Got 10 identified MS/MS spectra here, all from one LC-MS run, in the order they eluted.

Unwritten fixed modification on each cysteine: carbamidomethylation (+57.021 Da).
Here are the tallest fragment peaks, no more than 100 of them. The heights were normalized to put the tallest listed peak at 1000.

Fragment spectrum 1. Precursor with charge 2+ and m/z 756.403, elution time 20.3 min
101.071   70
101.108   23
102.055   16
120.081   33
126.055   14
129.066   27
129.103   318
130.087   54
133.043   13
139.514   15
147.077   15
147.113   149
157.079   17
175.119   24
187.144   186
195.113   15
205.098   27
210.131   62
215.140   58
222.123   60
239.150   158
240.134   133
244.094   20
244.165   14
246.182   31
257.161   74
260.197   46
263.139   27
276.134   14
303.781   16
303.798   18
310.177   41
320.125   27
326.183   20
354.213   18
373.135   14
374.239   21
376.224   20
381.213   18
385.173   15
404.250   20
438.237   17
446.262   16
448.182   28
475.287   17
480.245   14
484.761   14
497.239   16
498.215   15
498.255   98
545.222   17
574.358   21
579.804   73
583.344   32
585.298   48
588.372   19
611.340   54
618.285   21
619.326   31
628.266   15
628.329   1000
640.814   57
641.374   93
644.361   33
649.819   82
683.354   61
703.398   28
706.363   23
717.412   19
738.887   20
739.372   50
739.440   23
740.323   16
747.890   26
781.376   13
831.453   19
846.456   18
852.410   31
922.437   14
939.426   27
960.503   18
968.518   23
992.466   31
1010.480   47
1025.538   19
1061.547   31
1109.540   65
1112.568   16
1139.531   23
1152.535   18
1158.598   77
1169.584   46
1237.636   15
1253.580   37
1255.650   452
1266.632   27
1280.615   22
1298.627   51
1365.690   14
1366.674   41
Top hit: KQPPTNEELASAVK
Confidence in the match: fairly high
PTMs: none; Elemental formula: C65H110N18O23; Calculated mass: 1510.7991 Da; Cleavages seen: 11 of 13
Explained peaks: y12^2 628.329 | y12 1255.650 | y1-18 129.103 | b2-18 239.150 | y1 147.113 | b2-17 240.134 | y11 1158.598 | b2 257.161 | y11^2 579.804 | imm. Q 101.071 | b13^2 683.354 | y1-17 130.087 | y13-17 1366.674 | y2 246.182 | y12-18^2 619.326 | y10 1061.547 | b12 1266.632 | parent-17^2 747.890 | a1 101.108 | int(NE) 244.094 | y4 404.250 | y7 717.412 | y6 588.372 | y8 846.456 | b3 354.213 | y9 960.503 | y5 475.287 | imm. E 102.055 | int(PP) 195.113 | y12-18 1237.636 | b13 1365.690 | int(NEE) 373.135
Apparently also in the isolation window: TIEGSGHQESLNIK, charge 2, m/z 756.89; its peaks: b2 215.140 | y2 260.197 | y3 374.239 | y5 574.358 | y6 703.398 | y7 831.453 | y8 968.518 | y9 1025.538 | y10 1112.568 | b11 1139.531 | y11 1169.584 | b12 1253.580 | y12 1298.627

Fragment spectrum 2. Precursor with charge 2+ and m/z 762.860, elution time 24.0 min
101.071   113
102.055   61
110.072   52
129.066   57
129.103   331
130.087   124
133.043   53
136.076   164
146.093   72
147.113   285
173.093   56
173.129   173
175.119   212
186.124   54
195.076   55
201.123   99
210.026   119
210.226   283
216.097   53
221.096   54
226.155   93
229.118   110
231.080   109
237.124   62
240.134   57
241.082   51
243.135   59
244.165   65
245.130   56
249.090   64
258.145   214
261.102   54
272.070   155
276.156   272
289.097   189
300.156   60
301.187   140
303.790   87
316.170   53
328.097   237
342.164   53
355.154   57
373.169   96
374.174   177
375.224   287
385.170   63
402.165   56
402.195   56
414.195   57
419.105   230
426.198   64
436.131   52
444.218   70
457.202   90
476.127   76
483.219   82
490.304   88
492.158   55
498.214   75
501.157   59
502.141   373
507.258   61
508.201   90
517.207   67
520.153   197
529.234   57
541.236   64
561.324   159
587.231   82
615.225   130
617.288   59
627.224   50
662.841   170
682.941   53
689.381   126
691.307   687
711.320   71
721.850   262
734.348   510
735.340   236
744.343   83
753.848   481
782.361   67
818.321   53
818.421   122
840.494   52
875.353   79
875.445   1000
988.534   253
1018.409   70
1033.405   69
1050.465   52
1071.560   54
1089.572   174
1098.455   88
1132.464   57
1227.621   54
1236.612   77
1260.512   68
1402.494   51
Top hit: QCM(+15.99)TIGEQSVVEK
Confidence in the match: high
PTMs: oxidation on M3; Elemental formula: C61H105N17O24S2; Calculated mass: 1523.6960 Da; Cleavages seen: 10 of 12
Explained peaks: y8 875.445 | parent-18^2 753.848 | y1-18 129.103 | y3 375.224 | y1 147.113 | y2 276.156 | y9 988.534 | b3-17 419.105 | y2-18 258.145 | b4-17 520.153 | b2 289.097 | y10 1089.572 | y5 561.324 | b2-17 272.070 | y6 689.381 | y1-17 130.087 | y7 818.421 | a1 101.071 | y11 1236.612 | b9-18 1033.405 | imm. E 102.055 | int(IGE) 300.156 | int(GEQS) 402.165 | y10-18 1071.560 | a2 261.102 | imm. C(cam) 133.043 | b7-18 818.321 | b3 436.131
Apparently also in the isolation window: YTGGQNCWNGPDR, charge 2, m/z 762.82; its peaks: y1 175.119 | y4 444.218 | y6 744.343 | y8 1018.409 | y11 1260.512

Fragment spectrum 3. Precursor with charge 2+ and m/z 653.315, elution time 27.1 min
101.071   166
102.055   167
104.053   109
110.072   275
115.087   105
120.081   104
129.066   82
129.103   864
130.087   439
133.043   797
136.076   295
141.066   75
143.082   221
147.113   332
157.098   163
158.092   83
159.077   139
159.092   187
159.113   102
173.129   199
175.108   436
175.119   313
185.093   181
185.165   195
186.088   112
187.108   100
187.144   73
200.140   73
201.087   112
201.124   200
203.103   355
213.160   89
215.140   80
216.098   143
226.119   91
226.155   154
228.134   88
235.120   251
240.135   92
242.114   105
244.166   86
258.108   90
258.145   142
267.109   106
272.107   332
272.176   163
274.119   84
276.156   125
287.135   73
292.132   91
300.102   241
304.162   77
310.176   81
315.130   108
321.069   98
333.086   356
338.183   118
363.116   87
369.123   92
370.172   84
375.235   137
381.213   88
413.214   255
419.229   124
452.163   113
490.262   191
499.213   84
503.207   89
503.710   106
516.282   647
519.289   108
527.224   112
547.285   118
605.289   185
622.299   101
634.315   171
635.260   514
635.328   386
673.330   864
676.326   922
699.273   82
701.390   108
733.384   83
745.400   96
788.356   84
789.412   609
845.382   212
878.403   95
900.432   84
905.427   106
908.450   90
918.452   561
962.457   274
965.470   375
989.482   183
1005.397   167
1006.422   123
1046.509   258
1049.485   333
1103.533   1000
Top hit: TTGGAEIADDVTR
Confidence in the match: fairly high
PTMs: none; Elemental formula: C52H88N16O23; Calculated mass: 1304.6208 Da; Cleavages seen: 10 of 12
Explained peaks: y11 1103.533 | y6 676.326 | y7 789.412 | y8 918.452 | a2 175.108 | b2 203.103 | y1 175.119 | y10 1046.509 | y4 490.262 | y5 605.289 | y9 989.482 | b2-18 185.093 | imm. E 102.055 | int(TGG) 216.098 | y3 375.235 | int(GGA) 186.088 | int(GGAE) 315.130 | b3-18 242.114 | int(GAE) 258.108 | b5-18 370.172 | b6-18 499.213 | y1-17 158.092 | int(TGGA) 287.135

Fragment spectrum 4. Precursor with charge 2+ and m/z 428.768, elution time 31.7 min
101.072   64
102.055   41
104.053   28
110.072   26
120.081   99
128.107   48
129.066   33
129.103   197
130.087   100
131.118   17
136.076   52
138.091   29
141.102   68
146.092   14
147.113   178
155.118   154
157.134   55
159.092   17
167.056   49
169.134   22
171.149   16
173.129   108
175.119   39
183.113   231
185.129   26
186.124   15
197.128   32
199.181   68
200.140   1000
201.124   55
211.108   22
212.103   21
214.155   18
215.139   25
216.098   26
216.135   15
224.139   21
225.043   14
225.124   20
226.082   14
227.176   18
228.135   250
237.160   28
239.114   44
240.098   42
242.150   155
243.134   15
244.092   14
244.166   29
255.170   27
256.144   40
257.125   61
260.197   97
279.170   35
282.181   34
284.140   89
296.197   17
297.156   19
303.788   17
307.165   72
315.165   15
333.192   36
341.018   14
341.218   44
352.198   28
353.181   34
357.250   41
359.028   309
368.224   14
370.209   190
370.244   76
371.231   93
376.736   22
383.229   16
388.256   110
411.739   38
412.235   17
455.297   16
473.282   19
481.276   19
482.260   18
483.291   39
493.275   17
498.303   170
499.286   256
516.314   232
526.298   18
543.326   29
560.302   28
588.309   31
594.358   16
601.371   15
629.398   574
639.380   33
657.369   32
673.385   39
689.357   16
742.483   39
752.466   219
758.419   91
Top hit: NLIQQLK
Confidence in the match: high
PTMs: none; Elemental formula: C38H69N11O11; Calculated mass: 855.5178 Da; Cleavages seen: 6 of 6
Explained peaks: a2 200.140 | y5 629.398 | y4-17 499.286 | b2 228.135 | y4 516.314 | y1-18 129.103 | int(IQQ) 370.209 | y1 147.113 | y4-18 498.303 | int(IQ) 242.150 | y3 388.256 | y1-17 130.087 | y2 260.197 | y3-17 371.231 | y3-18 370.244 | int(LI-28) 199.181 | imm. Q 101.072 | int(QQ) 257.125 | b3 341.218 | int(LIQQ) 483.291 | y6 742.483 | b2-17 211.108 | int(LI) 227.176 | int(IQ-28) 214.155

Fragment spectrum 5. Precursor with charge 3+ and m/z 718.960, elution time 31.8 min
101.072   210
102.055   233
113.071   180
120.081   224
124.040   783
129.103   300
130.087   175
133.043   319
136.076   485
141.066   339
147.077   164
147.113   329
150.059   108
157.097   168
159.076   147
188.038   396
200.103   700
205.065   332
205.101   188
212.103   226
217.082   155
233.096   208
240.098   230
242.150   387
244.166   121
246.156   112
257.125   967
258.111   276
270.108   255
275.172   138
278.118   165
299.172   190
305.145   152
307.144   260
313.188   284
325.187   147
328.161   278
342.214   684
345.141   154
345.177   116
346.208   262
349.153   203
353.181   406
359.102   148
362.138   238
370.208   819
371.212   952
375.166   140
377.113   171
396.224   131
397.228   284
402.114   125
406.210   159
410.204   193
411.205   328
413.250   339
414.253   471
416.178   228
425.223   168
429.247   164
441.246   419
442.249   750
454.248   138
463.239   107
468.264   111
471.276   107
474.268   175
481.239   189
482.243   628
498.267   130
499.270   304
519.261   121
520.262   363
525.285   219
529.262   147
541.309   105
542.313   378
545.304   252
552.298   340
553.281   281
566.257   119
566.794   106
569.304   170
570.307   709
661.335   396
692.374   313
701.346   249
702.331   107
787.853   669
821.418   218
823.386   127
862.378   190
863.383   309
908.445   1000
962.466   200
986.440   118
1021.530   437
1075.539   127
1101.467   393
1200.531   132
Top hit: GM(+15.99)CTDPNYVDYCKEVCK
Confidence in the match: fairly high
PTMs: oxidation on M2; Elemental formula: C88H135N23O32S4; Calculated mass: 2153.8526 Da; Cleavages seen: 9 of 16
Explained peaks: y12^2 787.853 | imm. Y 136.076 | y8 1101.467 | b2-64 141.066 | b2 205.065 | y1 147.113 | imm. C(cam) 133.043 | y1-18 129.103 | y2 307.144 | imm. E 102.055 | y1-17 130.087 | y3 406.210 | y9 1200.531 | y6 823.386 | y7 986.440

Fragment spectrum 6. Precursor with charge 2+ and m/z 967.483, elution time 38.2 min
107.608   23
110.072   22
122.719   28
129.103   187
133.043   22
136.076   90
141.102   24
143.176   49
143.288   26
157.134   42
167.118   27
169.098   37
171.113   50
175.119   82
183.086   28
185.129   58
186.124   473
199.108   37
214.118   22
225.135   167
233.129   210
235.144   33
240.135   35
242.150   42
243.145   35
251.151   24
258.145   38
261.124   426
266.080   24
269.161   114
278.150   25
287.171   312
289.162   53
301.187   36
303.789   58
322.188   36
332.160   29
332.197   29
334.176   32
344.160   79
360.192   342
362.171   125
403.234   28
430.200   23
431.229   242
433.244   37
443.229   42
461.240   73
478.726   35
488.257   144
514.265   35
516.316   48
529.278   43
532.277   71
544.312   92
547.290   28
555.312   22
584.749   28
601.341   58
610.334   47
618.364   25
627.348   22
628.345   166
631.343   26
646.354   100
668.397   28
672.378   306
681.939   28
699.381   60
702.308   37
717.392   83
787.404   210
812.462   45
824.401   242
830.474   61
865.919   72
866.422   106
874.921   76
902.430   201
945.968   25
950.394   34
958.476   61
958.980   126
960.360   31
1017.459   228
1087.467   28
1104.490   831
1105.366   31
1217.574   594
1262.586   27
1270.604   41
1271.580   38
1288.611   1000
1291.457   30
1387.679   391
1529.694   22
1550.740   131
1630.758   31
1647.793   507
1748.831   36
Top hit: GKTPYVALSDDDALQANR
Confidence in the match: high
PTMs: none; Elemental formula: C82H132N24O30; Calculated mass: 1932.9541 Da; Cleavages seen: 15 of 17
Explained peaks: y12 1288.611 | y10 1104.490 | y11 1217.574 | y15 1647.793 | b2 186.124 | int(PY) 261.124 | y13 1387.679 | int(PYV) 360.192 | b3 287.171 | y6 672.378 | int(PYVA) 431.229 | y15^2 824.401 | y9 1017.459 | y7 787.404 | int(PY-28) 233.129 | y8 902.430 | b6-18 628.345 | y4 488.257 | y14 1550.740 | parent-18^2 iso1 958.980 | int(TPY) 362.171 | b3-18 269.161 | y16-18^2 iso1 866.422 | b6 646.354 | int(PYVAL) 544.312 | imm. Y 136.076 | b7 717.392 | y1 175.119 | int(TPY-18) 344.160 | y16^2 874.921 | int(TPYV) 461.240 | y16-18^2 865.919 | b8 830.474 | parent-18^2 958.476 | b7-18 699.381 | y5 601.341 | int(AL) 185.129 | y2 289.162 | int(VA) 171.113 | b8-18 812.462 | b5-18 529.278 | int(LQ) 242.150 | int(AL-28) 157.134 | y12-18 1270.604 | y12-17 1271.580 | b2-17 169.098 | int(TP) 199.108 | y16 1748.831 | int(YVA) 334.176 | y15-17 1630.758 | y10-17 1087.467 | b5 547.290 | b12 1262.586 | int(PYVALS) 631.343 | a6 618.364

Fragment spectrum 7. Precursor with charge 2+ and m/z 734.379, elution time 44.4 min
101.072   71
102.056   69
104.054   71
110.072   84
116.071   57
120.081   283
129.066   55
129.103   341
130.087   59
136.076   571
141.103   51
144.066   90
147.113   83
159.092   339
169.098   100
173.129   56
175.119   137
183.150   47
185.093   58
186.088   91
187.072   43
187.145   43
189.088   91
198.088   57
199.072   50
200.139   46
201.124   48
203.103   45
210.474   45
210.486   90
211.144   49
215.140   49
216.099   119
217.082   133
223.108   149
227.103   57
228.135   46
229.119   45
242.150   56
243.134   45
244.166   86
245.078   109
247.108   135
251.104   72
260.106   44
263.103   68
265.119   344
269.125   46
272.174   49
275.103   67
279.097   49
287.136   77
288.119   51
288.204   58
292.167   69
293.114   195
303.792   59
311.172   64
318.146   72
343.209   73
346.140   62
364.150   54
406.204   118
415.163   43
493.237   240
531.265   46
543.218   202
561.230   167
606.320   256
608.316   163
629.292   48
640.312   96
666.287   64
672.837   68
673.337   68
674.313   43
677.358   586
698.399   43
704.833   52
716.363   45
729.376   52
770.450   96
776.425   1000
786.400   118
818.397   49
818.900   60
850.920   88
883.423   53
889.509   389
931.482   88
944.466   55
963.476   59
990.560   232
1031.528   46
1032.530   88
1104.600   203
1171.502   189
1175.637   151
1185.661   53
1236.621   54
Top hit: EYANTIVALSGSSR
Confidence in the match: high
PTMs: none; Elemental formula: C62H102N18O23; Calculated mass: 1466.7365 Da; Cleavages seen: 10 of 13
Explained peaks: y8 776.425 | y7 677.358 | imm. Y 136.076 | y9 889.509 | a2 265.119 | y6 606.320 | y5 493.237 | y10 990.560 | y11 1104.600 | b2 293.114 | b5-18 561.230 | y12 1175.637 | y1 175.119 | int(NT) 216.099 | y4 406.204 | int(AN) 186.088 | int(ANT) 287.136 | a1 102.056 | b2-18 275.103 | b3-18 346.140 | int(NT-18) 198.088 | int(LS-28) 173.129 | b3 364.150 | int(TI) 215.140 | int(LS) 201.124 | int(ANT-18) 269.125 | b6-18 674.313 | int(TI-28) 187.145

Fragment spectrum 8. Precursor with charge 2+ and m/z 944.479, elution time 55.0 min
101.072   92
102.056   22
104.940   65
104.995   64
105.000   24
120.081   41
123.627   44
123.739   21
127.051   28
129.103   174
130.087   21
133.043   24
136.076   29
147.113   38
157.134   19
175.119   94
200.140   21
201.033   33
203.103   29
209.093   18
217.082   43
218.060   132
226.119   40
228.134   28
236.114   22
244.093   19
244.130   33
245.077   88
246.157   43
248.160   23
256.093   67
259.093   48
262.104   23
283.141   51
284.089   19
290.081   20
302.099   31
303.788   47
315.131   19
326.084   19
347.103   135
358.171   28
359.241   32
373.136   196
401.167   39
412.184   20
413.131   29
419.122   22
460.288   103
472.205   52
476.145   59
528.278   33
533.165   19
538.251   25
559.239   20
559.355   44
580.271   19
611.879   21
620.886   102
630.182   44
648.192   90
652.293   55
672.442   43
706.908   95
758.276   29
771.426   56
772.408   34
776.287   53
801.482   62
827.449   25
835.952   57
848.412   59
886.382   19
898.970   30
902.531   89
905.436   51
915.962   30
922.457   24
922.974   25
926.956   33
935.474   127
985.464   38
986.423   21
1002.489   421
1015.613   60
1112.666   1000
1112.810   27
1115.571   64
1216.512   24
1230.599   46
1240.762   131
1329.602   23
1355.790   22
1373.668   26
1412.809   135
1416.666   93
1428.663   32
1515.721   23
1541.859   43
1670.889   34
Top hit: GCEEGDKPLTELVTLAR
Confidence in the match: high
PTMs: only the fixed ones; Elemental formula: C79H134N22O29S; Calculated mass: 1886.9408 Da; Cleavages seen: 16 of 16
Explained peaks: y10 1112.666 | y13 1412.809 | b3 347.103 | b2 218.060 | y11 1240.762 | parent-18^2 935.474 | y4 460.288 | y11^2 620.886 | y13^2 706.908 | y1 175.119 | b6 648.192 | y8 902.531 | y7 801.482 | y9 1015.613 | b4 476.145 | b16-18^2 848.412 | y15^2 835.952 | y14^2 771.426 | b7 776.287 | int(EE) 259.093 | b6-18 630.182 | y5 559.355 | y2 246.157 | y14 1541.859 | y6 672.442 | y15 1670.889 | int(DK) 244.130 | y3 359.241 | b13 1428.663 | int(EGD) 302.099 | y16^2 915.962 | b7-18 758.276 | b11 1216.512 | imm. C(cam) 133.043 | b12 1329.602 | int(CEE) 419.122 | y12 1355.790 | imm. E 102.056 | b9 986.423 | y11-18^2 611.879 | int(CE) 290.081 | int(EGD-18) 284.089 | b5 533.165

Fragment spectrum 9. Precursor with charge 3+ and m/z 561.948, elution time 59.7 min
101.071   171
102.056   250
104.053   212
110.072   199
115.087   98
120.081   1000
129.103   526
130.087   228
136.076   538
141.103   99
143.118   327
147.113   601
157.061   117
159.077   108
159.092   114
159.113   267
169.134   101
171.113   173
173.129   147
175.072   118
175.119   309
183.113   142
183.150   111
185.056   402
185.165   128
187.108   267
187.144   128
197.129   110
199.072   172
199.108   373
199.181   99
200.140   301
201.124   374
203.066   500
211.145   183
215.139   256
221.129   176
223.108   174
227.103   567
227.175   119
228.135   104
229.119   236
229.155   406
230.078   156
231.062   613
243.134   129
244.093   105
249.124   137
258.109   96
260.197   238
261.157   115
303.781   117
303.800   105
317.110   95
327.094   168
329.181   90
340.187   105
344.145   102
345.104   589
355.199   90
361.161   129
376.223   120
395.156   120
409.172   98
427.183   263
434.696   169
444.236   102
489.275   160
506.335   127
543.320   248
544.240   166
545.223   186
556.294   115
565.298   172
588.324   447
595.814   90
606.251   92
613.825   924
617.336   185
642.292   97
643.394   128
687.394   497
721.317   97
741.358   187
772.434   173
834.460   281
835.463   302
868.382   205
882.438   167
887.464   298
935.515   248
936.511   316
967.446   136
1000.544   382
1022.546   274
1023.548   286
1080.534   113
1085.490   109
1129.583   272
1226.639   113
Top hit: DDNLPELDEHFVLK
Confidence in the match: high
PTMs: none; Elemental formula: C75H114N18O26; Calculated mass: 1682.8152 Da; Cleavages seen: 11 of 13
Explained peaks: imm. F 120.081 | y10^2 613.825 | b2 231.062 | y1 147.113 | b3 345.104 | y1-18 129.103 | a2 203.066 | y8 1000.544 | y7 887.464 | y9 1129.583 | imm. E 102.056 | y2 260.197 | y1-17 130.087 | imm. H 110.072 | y6 772.434 | y9^2 565.298 | b3-18 327.094 | y5 643.394 | y4 506.335 | y9-18^2 556.294 | y10 1226.639 | int(LPE) 340.187 | y7^2 444.236 | int(PELDEH) 721.317 | a3 317.110

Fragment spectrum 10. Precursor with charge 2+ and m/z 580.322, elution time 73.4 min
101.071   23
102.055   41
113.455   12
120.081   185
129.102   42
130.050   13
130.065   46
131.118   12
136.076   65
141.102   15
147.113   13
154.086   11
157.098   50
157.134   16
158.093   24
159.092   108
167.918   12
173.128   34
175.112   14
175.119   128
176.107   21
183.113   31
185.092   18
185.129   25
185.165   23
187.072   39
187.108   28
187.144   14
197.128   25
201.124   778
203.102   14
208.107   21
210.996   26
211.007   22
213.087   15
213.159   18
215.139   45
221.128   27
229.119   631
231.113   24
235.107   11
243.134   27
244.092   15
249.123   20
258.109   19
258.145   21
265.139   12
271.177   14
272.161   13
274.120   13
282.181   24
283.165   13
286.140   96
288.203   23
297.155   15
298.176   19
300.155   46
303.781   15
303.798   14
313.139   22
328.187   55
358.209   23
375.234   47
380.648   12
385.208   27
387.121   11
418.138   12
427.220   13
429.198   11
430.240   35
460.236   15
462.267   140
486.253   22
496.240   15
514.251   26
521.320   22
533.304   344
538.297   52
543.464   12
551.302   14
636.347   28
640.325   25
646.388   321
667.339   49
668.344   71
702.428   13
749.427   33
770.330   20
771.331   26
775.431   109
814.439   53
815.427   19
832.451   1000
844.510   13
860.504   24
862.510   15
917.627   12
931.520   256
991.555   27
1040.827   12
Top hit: DLVGEIASSLR
Confidence in the match: high
PTMs: none; Elemental formula: C49H86N14O18; Calculated mass: 1158.6245 Da; Cleavages seen: 9 of 10
Explained peaks: y8 832.451 | a2 201.124 | b2 229.119 | y5 533.304 | y6 646.388 | y9 931.520 | y4 462.267 | y1 175.119 | y7 775.431 | int(VGE) 286.140 | b3 328.187 | y8-18 814.439 | int(VG) 157.098 | y3 375.234 | int(GEI) 300.155 | int(EI-28) 215.139 | int(VG-28) 129.102 | imm. E 102.055 | int(GE) 187.072 | int(EI) 243.134 | b4 385.208 | b5 514.251 | int(IA) 185.129 | y1-17 158.093 | int(LV-28) 185.165 | y2 288.203 | y3-17 358.209 | a5 486.253 | y8-17 815.427 | int(LV) 213.159 | int(IA-28) 157.134 | b5-18 496.240 | y2-17 271.177 | int(IAS) 272.161

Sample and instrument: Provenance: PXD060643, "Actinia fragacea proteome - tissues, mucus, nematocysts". In terms of species, the sample is from Actinia fragacea. Conditions of this sample: extract: SDT buffer protein extract, trypsin digest. Digestion protease: trypsin. The fragmentation method was HCD, and the measurements were made on Q Exactive HF.